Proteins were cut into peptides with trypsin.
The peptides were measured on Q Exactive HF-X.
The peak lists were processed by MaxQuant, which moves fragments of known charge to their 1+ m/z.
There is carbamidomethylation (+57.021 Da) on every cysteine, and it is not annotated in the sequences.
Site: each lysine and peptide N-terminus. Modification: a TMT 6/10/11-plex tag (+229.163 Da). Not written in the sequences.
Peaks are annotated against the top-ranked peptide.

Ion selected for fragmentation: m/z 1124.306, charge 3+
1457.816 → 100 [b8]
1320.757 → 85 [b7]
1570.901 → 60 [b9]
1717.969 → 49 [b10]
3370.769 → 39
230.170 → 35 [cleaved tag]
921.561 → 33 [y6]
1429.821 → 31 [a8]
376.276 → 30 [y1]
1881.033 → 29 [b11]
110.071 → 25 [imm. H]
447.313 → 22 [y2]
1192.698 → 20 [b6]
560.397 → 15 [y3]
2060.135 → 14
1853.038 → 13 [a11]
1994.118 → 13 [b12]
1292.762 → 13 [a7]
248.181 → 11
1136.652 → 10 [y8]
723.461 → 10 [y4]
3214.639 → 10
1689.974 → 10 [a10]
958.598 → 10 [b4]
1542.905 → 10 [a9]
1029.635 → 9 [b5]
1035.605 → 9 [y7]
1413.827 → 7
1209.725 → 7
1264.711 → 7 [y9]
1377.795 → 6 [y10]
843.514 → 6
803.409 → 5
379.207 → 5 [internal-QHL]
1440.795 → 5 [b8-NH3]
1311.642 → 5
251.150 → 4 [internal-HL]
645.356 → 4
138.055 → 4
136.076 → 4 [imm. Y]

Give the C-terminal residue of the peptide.
K, that is, lysine.

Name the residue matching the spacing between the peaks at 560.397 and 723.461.
Measured gap 163.064 versus residue mass 163.063: a match to tyrosine (Y).

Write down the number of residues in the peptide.
22 residues long.

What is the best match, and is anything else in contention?
EKLEAYQHLFYLLQTNPTYLAK (confident)

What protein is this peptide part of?
Ras GTPase-activating-like protein IQGAP1 (IQGAP1, P46940), residues 967 to 988.

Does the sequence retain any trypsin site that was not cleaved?
After K2; 1 in total.